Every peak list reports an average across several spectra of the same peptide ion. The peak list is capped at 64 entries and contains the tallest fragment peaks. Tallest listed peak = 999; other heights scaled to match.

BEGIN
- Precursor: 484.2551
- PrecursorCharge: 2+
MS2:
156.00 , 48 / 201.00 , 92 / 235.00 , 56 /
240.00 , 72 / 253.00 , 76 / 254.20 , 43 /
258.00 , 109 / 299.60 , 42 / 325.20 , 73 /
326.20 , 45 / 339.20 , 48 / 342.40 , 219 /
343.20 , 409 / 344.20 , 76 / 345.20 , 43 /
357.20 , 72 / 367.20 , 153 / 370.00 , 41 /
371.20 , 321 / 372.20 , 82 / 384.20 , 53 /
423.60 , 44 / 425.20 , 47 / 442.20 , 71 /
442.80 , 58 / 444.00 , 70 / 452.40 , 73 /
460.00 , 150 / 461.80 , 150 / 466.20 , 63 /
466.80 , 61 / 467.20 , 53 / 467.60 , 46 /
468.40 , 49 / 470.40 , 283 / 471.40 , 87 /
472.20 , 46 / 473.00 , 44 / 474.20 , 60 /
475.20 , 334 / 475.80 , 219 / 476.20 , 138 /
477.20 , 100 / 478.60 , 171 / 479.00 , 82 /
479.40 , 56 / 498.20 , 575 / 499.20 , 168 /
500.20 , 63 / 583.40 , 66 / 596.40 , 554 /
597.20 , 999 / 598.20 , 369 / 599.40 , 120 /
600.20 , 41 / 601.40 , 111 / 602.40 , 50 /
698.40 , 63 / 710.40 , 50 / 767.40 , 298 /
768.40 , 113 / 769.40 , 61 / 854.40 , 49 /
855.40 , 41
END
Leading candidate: LSGIVMNPH (prob. 99%)
Chemical formula: C42H70N12O12S
Intensity explained: 54%
Bonds covered: 8 of 8
Labelled peaks: {"156.00": "y1", "253.00": "y2", "367.20": "y3", "498.20": "y4", "597.20": "y5", "710.40": "y6", "767.40": "y7", "854.40": "y8", "201.00": "b2", "258.00": "b3", "371.20": "b4", "470.40": "b5", "601.40": "b6", "240.00": "b3-H2O", "452.40": "b5-H2O", "583.40": "b6-H2O", "698.40": "b7-NH3", "475.20": "precursor-H2O 2+", "372.20": "b4 isotope", "471.40": "b5 isotope", "499.20": "y4 isotope", "598.20": "y5 isotope", "602.40": "b6 isotope", "768.40": "y7 isotope"}

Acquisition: This one is from Danio rerio. Fragmentation method: CID. MS2 resolution: low (0.5 m/z tolerance).